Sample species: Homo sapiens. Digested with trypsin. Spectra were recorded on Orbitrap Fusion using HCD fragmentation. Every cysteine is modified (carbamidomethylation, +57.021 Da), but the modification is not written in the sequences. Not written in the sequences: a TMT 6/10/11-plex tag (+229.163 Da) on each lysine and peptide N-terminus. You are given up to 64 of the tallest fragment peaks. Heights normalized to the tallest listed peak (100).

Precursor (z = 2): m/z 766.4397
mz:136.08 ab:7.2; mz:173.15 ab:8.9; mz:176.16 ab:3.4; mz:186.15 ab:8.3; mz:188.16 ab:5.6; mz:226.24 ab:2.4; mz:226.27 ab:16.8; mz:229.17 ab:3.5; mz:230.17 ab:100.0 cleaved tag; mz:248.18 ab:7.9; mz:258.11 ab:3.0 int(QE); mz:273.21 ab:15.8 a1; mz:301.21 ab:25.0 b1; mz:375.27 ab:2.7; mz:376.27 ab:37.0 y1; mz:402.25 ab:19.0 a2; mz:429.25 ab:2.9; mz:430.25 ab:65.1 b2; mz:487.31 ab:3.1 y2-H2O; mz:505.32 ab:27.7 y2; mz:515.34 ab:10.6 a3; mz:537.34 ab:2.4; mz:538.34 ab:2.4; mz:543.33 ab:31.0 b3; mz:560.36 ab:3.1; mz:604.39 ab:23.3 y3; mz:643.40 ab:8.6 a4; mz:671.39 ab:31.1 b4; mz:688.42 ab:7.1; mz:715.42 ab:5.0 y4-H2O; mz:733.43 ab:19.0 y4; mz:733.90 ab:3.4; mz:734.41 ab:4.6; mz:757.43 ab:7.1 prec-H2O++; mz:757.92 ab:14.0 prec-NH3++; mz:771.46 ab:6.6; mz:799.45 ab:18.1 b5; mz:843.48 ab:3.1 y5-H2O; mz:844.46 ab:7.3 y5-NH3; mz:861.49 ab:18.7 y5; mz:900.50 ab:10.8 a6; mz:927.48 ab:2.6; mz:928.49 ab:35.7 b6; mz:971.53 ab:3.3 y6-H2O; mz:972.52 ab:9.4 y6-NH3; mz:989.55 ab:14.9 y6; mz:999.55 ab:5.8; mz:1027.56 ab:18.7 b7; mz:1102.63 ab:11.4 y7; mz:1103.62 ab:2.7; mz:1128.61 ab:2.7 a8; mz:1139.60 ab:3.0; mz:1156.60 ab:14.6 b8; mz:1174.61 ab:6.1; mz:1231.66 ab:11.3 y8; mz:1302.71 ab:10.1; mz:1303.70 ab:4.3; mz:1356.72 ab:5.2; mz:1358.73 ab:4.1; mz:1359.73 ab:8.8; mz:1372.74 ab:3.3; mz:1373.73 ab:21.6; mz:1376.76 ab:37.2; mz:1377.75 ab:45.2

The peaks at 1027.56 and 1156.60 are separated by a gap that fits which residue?
The gap is 129.04, which matches glutamate (E), residue mass 129.04.

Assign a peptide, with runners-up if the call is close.
AELQQEVEK [0.99]

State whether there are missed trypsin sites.
None.